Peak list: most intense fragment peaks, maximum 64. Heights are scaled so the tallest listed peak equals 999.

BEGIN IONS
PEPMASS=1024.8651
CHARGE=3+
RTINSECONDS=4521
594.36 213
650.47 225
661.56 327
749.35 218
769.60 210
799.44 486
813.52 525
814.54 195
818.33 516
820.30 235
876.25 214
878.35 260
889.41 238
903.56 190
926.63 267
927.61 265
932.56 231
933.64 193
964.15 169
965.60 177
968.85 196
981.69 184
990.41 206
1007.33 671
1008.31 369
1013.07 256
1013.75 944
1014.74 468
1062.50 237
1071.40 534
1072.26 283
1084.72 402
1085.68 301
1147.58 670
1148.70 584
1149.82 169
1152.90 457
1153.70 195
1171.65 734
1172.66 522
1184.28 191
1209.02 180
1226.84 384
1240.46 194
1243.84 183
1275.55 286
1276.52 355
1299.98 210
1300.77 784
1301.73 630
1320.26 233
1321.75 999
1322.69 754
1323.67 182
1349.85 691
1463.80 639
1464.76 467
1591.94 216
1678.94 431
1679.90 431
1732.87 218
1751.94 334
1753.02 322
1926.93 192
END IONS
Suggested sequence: YVVLFFYPLDFTFVC(+71.04)PTEIIAFSNR
ID confidence: 40%
Matched peaks:
594.36 y5
820.30 y7
1147.58 y10
1321.75 y11
661.56 y11++
1071.40 y18++
1152.90 y19++
1299.98 y21++
769.60 b6
932.56 b7
1751.94 b14
1240.46 b20++
1275.55 b21++
1148.70 y10 isotope
1322.69 y11 isotope
1753.02 b14 isotope

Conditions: Sample species: Homo sapiens. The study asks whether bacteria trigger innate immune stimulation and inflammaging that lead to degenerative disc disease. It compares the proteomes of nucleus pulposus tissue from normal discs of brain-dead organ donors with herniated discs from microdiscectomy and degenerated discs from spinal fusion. The sample: clinical group: herniated disc. Digestion protease: trypsin. Recorded with CID fragmentation (instrument: LTQ Orbitrap Velos). Fragments were measured at unit resolution, so match them within 0.5 m/z.